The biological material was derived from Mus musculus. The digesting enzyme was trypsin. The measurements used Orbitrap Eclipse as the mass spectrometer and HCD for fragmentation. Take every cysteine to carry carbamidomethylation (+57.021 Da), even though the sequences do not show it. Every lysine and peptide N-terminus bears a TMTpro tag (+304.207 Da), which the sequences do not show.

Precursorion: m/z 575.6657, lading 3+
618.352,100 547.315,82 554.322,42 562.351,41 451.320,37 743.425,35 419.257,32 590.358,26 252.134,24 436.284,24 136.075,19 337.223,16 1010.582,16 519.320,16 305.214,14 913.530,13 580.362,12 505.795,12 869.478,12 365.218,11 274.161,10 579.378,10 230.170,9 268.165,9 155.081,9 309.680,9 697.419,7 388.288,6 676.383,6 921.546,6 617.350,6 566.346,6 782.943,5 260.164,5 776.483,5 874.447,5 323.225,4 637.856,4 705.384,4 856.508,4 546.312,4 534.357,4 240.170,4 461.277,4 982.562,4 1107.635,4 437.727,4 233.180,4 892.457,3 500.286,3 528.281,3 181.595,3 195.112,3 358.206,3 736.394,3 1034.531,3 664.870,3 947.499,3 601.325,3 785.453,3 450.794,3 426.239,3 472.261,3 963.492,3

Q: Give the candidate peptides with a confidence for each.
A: NQAPPGLYT(+27.99)K - 90%

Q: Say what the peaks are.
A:
136.075  immonium Y
155.081  PG internal
195.112  PP internal
252.134  PPG internal
268.165  PGL internal
305.214  cleaved tag
365.218  PPGL internal
419.257  b1
451.320  y1
505.795  y6^2
519.320  a2
528.281  PPGLY internal
547.315  b2
554.322  y7^2
562.351  y2-18
580.362  y2
590.358  a3
601.325  b3-17
618.352  b3
743.425  y3
856.508  y4
869.478  b6
913.530  y5
982.562  b7
1010.582  y6
1107.635  y7

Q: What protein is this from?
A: Argininosuccinate synthase (Ass1, P16460), residues 200 to 209.